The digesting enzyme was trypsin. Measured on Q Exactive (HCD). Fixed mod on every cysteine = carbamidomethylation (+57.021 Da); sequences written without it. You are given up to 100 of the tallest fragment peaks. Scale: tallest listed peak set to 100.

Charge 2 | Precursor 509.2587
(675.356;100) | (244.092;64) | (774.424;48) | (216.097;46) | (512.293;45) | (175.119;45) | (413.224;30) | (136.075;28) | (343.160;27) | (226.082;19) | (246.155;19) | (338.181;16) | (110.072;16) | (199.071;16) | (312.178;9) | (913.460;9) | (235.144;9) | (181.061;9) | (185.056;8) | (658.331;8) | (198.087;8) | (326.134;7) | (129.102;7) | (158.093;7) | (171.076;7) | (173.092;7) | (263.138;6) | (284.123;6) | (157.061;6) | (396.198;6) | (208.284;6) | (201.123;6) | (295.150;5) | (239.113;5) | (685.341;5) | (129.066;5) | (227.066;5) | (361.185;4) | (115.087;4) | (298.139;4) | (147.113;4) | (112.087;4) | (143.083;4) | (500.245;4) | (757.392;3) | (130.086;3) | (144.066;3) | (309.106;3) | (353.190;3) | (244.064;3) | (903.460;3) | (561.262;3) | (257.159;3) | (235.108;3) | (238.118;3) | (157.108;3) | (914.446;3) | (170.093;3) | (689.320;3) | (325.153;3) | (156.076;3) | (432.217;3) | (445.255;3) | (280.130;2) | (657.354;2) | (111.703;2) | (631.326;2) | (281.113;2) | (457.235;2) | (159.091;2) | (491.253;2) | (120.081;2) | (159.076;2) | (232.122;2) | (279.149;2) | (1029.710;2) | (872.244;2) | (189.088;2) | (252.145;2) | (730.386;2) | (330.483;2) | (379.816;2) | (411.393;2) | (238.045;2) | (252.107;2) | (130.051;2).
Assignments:
- y1 +R, 175.119
- y2 +H, 312.178
- y3 +T, 413.224
- y4 +V, 512.293
- y5 +Y, 675.356
- y5(2+), 338.181
- y6 +V, 774.424
- y7 +E, 903.460
- b2 +NE, 244.092
- b3 +V, 343.160
- y1-18, 157.108
- y1-17, 158.093
- y2-17, 295.150
- y3-17, 396.198
- y5-17, 658.331
- y6-17, 757.392
- b2-18, 226.082
- b2-17, 227.066
- b3-18, 325.153
- b3-17, 326.134
- a2, 216.097
- internal VT, 201.123
- internal VY-28, 235.144
- internal TH, 239.113
- internal VY, 263.138
- internal EVYV, 491.253
- imm(H), 110.072
- imm(R-17), 112.087
- imm(Y), 136.075
Possible sequences:
* NEVYVTHR [0.99]
Modifications: none
Formula: C44H68N14O14
Calculated monoisotopic mass: 1016.5039 Da
Explained intensity: 71%
Bonds covered: 7 of 7
Precursor neutral mass: 1016.503 Da
Order not shown by the fragments: none